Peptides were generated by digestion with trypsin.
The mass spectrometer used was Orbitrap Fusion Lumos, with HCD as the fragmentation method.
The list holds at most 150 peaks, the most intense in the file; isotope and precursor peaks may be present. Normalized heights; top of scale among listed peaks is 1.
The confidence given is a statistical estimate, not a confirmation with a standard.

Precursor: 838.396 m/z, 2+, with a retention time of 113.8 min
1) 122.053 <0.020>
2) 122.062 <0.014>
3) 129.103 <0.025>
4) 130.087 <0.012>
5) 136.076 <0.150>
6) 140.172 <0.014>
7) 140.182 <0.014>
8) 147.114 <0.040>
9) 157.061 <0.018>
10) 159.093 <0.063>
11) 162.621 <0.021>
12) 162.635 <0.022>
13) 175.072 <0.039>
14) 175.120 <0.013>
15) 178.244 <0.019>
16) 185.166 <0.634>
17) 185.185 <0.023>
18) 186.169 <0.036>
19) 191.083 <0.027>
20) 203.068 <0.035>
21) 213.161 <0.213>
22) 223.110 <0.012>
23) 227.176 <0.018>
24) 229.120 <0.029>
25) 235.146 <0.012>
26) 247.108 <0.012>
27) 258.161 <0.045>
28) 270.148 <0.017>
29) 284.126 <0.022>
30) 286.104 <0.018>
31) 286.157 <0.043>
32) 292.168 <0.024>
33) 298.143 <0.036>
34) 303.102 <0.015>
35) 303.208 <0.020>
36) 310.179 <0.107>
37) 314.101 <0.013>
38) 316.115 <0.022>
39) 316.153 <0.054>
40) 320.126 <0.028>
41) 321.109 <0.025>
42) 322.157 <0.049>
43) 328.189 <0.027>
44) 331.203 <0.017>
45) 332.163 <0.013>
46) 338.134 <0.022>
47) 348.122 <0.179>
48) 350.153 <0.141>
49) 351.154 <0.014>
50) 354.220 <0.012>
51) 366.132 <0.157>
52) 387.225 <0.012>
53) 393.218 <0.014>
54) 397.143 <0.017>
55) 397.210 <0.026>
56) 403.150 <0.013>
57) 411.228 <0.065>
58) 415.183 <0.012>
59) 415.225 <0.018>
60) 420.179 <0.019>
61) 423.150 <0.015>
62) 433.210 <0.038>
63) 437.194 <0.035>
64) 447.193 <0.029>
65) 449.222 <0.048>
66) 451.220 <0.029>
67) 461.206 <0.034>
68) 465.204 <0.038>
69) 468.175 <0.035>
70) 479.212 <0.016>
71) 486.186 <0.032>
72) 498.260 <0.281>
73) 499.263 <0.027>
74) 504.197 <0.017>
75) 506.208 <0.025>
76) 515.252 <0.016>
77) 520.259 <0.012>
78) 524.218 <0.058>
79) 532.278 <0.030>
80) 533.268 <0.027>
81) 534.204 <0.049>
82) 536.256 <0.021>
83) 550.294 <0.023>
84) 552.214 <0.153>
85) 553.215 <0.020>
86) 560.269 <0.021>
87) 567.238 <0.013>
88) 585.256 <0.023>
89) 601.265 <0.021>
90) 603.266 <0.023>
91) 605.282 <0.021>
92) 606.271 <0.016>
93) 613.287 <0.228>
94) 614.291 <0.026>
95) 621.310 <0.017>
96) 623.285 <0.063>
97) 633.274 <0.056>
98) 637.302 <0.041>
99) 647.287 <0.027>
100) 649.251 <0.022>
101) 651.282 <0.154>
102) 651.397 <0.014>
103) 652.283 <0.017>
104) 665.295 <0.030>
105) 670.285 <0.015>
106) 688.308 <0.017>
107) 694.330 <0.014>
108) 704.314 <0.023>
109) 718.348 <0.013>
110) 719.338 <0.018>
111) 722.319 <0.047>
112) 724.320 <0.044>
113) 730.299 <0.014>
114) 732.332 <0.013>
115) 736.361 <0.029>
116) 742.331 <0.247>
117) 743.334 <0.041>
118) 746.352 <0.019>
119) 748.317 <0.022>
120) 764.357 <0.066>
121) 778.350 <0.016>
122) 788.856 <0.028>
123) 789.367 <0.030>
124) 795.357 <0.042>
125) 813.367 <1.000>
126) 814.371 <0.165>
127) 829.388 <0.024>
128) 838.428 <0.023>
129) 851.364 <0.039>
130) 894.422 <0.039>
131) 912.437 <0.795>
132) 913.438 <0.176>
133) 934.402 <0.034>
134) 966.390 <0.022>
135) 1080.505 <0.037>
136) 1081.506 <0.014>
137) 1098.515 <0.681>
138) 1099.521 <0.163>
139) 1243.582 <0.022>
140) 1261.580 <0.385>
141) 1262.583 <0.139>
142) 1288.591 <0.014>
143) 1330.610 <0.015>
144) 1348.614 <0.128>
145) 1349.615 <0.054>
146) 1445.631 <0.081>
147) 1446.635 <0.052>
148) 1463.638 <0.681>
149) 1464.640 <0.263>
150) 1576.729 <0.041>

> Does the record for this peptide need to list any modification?
Modified: yes (deamidation on N3).

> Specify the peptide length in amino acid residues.
14 residues long.

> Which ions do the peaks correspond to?
y1-H2O 129.103
y1-NH3 130.087
imm Y 136.076
y1 147.114
imm W 159.093
internal-N[+0.9840]S-CO 175.072
a2 185.166
a2+i 186.169
internal-N[+0.9840]S 203.068
b2 213.161
internal-LN[+0.9840] 229.120
internal-WV-CO 258.161
internal-WV 286.157
y2-H2O 292.168
internal-LN[+0.9840]S-H2O 298.143
y2 310.179
internal-AED 316.115
internal-LN[+0.9840]S 316.153
internal-YW-CO 322.157
b3 328.189
internal-N[+0.9840]SY-H2O 348.122
internal-YW 350.153
internal-YW+i 351.154
internal-N[+0.9840]SY 366.132
a4 387.225
y3-H2O 393.218
b4-H2O 397.210
internal-AEDS 403.150
y3 411.228
internal-VAED 415.183
b4 415.225
internal-YWV 449.222
y4 498.260
y4+i 499.263
internal-YWVA 520.259
internal-SYWV 536.256
internal-N[+0.9840]SYW 552.214
internal-N[+0.9840]SYW+i 553.215
b5-H2O 560.269
y5 613.287
y5+i 614.291
y6-H2O 724.320
y12^2 732.332
y6 742.331
y6+i 743.334
b6-H2O 746.352
y7-H2O 795.357
y7 813.367
y7+i 814.371
precursor-H2O^2 829.388
y8-H2O 894.422
y8 912.437
y8+i 913.438
y9-H2O 1080.505
y9-H2O+i 1081.506
y9 1098.515
y9+i 1099.521
y10-H2O 1243.582
y10 1261.580
y10+i 1262.583
y11-H2O 1330.610
y11 1348.614
y11+i 1349.615
y12-H2O 1445.631
y12-H2O+i 1446.635
y12 1463.638
y12+i 1464.640
y13 1576.729

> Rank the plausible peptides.
VLN[+0.9840]SYWVAEDSTYK, 99%

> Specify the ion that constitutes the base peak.
The peak at m/z 813.367 is assigned to y7, which represents the last 7 residues (AEDSTYK), charge 1+.

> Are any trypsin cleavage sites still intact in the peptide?
None.

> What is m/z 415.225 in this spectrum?
m/z: 415.225 | Ion: b4 | Description: the first 4 residues (VLNS), charge 1+